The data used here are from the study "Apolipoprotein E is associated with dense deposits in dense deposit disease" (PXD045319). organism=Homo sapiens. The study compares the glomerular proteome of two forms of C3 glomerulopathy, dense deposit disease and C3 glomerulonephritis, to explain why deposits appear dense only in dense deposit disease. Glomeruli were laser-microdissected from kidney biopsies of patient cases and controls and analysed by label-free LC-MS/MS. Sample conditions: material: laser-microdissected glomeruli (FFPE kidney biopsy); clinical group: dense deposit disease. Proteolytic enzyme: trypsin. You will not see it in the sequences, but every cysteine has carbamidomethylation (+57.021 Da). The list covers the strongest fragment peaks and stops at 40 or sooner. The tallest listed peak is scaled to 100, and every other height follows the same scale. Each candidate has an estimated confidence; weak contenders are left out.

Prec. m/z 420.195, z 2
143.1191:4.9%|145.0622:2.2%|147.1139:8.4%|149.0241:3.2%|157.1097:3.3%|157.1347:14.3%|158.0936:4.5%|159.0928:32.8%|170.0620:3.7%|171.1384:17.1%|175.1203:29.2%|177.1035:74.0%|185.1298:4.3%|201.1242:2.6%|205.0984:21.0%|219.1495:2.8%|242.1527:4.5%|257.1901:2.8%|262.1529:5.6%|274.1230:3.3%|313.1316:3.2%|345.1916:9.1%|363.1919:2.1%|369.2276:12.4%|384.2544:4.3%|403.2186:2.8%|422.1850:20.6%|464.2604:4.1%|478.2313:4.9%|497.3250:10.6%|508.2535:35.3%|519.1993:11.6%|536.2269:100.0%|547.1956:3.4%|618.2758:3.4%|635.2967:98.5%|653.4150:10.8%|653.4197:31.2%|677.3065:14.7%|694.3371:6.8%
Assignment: GFVNCSR
Certainty: confident
Other contenders: -
Modifications: only the fixed ones; Monoisotopic mass: 838.3756 Da; Matched intensity: 59%; Backbone bonds with an ion: 5 of 6; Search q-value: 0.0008; Protein's organism: Homo sapiens; Measured neutral mass: 838.375 Da; Residues whose order the peaks leave open: G1-F2
Ion assignments: y1-H2O 157.1097 | y1-NH3 158.0936 | y1 175.1203 | a2 177.1035 | b2 205.0984 | y2 262.1529 | y3 422.1850 | y4-NH3 519.1993 | y4 536.2269 | y5-NH3 618.2758 | y5 635.2967